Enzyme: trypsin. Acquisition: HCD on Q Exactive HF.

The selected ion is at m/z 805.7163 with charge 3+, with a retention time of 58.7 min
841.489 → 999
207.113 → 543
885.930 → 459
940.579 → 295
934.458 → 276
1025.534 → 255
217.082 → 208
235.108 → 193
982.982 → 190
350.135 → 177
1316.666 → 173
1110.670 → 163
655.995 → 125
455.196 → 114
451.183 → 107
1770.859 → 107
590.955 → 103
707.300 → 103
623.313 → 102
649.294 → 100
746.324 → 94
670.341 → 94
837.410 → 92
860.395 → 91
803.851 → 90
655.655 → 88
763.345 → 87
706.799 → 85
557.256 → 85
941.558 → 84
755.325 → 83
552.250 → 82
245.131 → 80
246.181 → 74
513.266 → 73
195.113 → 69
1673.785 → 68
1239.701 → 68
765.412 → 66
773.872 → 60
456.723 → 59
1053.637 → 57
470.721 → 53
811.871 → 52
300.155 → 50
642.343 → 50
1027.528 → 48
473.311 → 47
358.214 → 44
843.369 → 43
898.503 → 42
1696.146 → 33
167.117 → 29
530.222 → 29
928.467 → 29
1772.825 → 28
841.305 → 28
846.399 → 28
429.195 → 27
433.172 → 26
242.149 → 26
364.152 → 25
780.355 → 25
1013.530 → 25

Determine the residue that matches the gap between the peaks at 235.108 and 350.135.
That is a gap of 115.027, so it matches aspartate (D) (residue mass 115.027).

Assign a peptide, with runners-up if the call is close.
SFDTPPPPMEPGHPYYENIVK
Est. probability: 0.99

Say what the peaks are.
a2: 207.11
y15 2+: 885.93
y16 2+: 934.46
y8: 1025.53
int(DT): 217.08
b2: 235.11
y17 2+: 982.98
b3: 350.14
y11: 1316.67
int(PPME): 455.20
b4: 451.18
y15: 1770.86
y14 2+: 837.41
int(PPPME): 552.25
y2: 246.18
y8 2+: 513.27
int(PP): 195.11
y14: 1673.79
y6: 765.41
y4: 473.31
int(PP-CO): 167.12
b5-H2O: 530.22
y7: 928.47
b4-H2O: 433.17
int(FDT): 364.15
y13-NH3 2+: 780.36

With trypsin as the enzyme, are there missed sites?
No missed cleavages.

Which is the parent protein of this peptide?
Phosphoglycerate mutase (Pglym78, A5XD83), residues 119 to 139 (other genes whose proteins hold it: 1).